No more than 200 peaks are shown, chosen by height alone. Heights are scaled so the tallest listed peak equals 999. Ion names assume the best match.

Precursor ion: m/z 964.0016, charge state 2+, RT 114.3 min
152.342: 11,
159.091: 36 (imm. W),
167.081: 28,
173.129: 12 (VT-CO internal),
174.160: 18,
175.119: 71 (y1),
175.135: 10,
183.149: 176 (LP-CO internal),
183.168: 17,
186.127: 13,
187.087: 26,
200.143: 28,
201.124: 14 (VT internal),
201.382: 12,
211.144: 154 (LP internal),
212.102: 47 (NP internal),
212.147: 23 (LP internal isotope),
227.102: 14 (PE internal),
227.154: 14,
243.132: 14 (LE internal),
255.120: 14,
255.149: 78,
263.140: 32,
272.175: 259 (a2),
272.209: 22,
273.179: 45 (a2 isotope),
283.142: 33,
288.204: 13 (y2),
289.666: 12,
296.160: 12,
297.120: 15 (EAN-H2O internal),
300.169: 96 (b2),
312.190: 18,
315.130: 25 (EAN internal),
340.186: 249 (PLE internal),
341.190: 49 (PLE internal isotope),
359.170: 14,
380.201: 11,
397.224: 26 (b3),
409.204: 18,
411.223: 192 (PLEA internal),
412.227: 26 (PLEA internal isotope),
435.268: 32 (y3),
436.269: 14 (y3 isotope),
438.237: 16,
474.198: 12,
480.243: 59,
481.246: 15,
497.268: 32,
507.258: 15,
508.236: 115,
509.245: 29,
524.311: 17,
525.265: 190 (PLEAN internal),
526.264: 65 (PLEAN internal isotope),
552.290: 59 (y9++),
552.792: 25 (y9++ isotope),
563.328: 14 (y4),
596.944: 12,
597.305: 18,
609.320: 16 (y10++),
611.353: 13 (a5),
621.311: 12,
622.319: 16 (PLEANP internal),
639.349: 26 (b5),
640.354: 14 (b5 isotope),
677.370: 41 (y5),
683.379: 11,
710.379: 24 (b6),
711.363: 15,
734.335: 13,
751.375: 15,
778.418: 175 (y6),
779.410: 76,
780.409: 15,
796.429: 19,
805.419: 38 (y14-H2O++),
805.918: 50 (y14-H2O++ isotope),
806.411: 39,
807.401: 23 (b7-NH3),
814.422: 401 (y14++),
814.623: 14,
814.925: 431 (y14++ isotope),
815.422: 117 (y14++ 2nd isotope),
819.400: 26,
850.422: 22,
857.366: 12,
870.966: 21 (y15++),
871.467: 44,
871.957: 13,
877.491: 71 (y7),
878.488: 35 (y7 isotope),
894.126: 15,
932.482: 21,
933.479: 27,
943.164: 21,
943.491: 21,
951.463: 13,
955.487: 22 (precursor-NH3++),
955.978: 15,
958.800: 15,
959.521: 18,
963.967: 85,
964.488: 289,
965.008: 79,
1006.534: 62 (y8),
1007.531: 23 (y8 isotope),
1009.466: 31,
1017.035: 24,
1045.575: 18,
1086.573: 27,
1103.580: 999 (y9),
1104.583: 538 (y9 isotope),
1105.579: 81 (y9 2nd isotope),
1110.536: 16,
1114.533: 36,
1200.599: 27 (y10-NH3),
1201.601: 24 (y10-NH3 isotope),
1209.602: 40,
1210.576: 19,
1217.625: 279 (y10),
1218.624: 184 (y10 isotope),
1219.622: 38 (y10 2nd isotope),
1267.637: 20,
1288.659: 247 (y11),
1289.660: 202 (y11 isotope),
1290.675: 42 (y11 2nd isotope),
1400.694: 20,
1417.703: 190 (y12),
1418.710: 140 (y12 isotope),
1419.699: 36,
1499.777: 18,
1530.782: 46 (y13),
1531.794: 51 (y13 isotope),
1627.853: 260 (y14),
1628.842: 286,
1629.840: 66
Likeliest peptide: WLPLEANPEVTNQFLR (prob. 0.99)
Formula: C89H135N23O25
Cleavages seen: 15 of 15
Protein match: Ubiquitin carboxyl-terminal hydrolase (A0A8C2QH26)
Location: 6-21
Species: Cricetulus griseus
Neutral mass: 1925.989 Da

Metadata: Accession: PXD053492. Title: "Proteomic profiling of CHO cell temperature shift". The biological material was derived from Cricetulus griseus. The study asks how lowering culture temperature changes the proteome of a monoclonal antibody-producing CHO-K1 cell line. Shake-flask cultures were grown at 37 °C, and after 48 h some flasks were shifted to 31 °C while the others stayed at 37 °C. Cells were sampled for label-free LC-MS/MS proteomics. Experimental condition: strain: CHO-K1 (monoclonal antibody producing); material: cells; medium: SFM-II; treatment: temperature shift to 31 °C. Digested with trypsin. Fragment spectra were generated by HCD and measured on Orbitrap Eclipse.